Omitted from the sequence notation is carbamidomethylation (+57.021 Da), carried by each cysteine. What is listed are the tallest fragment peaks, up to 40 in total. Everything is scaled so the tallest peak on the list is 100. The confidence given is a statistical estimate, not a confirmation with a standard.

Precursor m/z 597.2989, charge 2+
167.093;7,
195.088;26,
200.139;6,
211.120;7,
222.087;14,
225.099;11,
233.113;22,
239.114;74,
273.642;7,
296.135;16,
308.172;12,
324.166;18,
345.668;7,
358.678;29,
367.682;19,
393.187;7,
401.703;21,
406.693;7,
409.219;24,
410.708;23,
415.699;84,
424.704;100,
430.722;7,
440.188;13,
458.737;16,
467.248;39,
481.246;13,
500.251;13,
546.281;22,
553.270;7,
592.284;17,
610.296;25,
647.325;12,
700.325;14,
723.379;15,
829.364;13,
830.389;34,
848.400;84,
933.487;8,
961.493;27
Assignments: 233.113 is y2 +VD | 239.114 is b2 +TH | 296.135 is b3 +G | 409.219 is b4 +I | 546.281 is b5 +H | 273.642 is b5 2+ | 647.325 is b6 +T | 324.166 is b6 2+ | 367.682 is b7 2+ +S | 848.400 is b8 +N | 424.704 is b8 2+ | 961.493 is b9 +I | 481.246 is b9 2+ | 358.678 is b7-H2O 2+ | 830.389 is b8-H2O | 415.699 is b8-H2O 2+ | 211.120 is a2 | 933.487 is a9 | 167.093 is int. HG-CO | 195.088 is int. HG | 308.172 is int. HGI | 440.188 is int. HTSN
Candidate: THGIHTSNIVD 99%
Modified residues: none
Elemental formula: C50H80N16O18
Error: -0.3 ppm
Share of listed intensity explained: 71%
Cleavages seen: 8 of 10
Taxon: Equus caballus
Neutral mass: 1192.583 Da
Cleavage: one end was not made by the enzyme

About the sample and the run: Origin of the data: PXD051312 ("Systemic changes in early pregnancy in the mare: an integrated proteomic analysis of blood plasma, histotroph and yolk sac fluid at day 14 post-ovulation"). The sample was taken from Equus caballus. The protease used was trypsin. MS2 fragmentation method: HCD.